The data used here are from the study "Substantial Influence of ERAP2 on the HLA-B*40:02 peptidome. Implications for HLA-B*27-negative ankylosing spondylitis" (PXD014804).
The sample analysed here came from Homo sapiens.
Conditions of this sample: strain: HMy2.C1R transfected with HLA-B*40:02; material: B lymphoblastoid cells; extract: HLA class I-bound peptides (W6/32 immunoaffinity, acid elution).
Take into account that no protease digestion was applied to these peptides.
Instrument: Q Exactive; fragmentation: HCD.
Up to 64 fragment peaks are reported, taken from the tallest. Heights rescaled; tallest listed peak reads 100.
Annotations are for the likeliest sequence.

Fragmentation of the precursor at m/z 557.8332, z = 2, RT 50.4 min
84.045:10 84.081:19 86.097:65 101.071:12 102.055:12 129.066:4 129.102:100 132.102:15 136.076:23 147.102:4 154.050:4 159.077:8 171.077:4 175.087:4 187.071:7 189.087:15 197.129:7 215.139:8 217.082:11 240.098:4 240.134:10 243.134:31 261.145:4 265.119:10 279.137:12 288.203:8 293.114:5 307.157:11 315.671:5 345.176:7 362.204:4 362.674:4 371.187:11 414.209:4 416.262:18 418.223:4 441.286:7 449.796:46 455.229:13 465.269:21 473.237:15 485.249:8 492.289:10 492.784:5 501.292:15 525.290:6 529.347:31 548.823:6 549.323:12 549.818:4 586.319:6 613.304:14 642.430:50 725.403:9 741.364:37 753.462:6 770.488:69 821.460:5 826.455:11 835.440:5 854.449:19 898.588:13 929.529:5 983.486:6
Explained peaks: y1 = 132.102, y2 = 288.203, y3 = 416.262, y4 = 529.347, y5 = 642.430, y6 = 770.488, y7 = 898.588, y7 2+ = 449.796, b2 = 217.082, b3 = 345.176, b4 = 473.237, b5 = 586.319, b8 2+ = 492.289, y6-NH3 = 753.462, y7-NH3 2+ = 441.286, b4-H2O = 455.229, a2 = 189.087, prec-H2O 2+ = 548.823, prec-NH3 2+ = 549.323, imm E-H2O = 84.045, imm K-NH3 = 84.081, imm L/I = 86.097, imm Q = 101.071, imm E = 102.055
Proposed peptide: SEKQLIQRL
Probability correct: 99%
Chemical formula: C48H87N15O15
Precursor error: +1.1 ppm
Matched intensity: 51%
Backbone bonds with an ion: 7 of 8
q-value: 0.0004
Protein match: GTPase-activating protein and VPS9 domain-containing protein 1 (GAPVD1, Q14C86)
Location: 22-30
Taxon: Homo sapiens
Neutral mass: 1113.652 Da